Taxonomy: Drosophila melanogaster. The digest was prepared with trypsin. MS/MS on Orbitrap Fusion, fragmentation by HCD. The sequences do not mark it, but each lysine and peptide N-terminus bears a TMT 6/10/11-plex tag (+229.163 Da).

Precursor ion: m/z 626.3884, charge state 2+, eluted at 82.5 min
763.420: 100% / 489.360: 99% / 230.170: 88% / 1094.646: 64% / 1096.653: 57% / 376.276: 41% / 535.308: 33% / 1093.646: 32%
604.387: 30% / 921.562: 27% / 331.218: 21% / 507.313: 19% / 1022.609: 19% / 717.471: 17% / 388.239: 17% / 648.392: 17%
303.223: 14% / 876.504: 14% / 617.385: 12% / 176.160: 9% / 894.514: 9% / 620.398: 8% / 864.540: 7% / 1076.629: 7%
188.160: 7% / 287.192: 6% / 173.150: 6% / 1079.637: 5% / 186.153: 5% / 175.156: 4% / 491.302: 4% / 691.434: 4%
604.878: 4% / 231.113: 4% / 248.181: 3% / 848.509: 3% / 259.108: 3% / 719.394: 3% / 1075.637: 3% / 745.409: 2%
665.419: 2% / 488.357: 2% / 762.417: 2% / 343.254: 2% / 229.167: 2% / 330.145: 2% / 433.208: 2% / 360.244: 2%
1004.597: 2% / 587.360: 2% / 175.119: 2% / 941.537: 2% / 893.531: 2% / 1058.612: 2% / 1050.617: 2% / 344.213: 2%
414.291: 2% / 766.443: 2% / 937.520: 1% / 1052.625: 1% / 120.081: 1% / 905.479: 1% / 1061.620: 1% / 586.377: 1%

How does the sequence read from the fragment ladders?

Converting the precursor at m/z 626.3884 (2+) to neutral mass gives 1250.762 Da.

y ladder as read from the C-terminus, with water plus a proton (19.018) as the base:
y1 376.276: +357.258 = K(+229.16)
y2 489.360: +113.084 = L/I
y3 604.387: +115.027 = D
y4 717.471: +113.084 = L/I
y5 864.540: +147.069 = F
y6 921.562: +57.022 = G
Going from the last y ion to the whole peptide (MH+): 330.21 = T with the terminal +229.16

Start at 1.007 (a proton) and follow the b series from the N-terminus:
b1 331.218: +330.211 = T with the terminal +229.16
b2 388.239: +57.021 = G
b3 535.308: +147.069 = F
b4 648.392: +113.084 = L/I
b5 763.420: +115.028 = D
b6 876.504: +113.084 = L/I
MH+ - H2O - last b ion: 357.25 = K(+229.16)

The matching sequence is TGFLDLK, which has a calculated mass of 1250.764 Da. These steps cannot tell L from I.

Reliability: 99%
Peak annotations: 120.081 [immonium F] | 230.170 [intact tag] | 303.223 [a1] | 331.218 [b1] | 360.244 [a2] | 376.276 [y1] | 388.239 [b2] | 433.208 [GFLD internal] | 489.360 [y2] | 507.313 [a3] | 535.308 [b3] | 586.377 [y3-H2O] | 587.360 [y3-NH3] | 604.387 [y3] | 617.385 [precursor-H2O++] | 620.398 [a4] | 648.392 [b4] | 717.471 [y4] | 745.409 [b5-H2O] | 763.420 [b5] | 848.509 [a6] | 864.540 [y5] | 876.504 [b6] | 921.562 [y6]